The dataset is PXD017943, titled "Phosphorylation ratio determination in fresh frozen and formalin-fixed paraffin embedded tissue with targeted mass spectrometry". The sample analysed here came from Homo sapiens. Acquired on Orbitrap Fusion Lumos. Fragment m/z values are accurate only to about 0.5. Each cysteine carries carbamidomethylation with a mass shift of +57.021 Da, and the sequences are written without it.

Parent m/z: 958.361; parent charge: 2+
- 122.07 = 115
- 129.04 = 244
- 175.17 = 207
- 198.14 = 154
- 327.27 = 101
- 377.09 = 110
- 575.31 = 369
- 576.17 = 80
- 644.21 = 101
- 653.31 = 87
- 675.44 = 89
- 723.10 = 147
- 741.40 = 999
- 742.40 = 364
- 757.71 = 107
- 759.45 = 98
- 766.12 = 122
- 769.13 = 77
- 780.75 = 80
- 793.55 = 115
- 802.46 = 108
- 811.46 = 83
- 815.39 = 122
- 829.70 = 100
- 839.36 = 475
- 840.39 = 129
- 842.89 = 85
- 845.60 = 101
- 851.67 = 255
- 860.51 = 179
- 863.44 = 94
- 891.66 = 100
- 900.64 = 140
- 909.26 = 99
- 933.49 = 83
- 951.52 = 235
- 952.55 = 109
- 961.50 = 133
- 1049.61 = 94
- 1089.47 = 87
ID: unknown
Precursor neutral mass: 1914.707 Da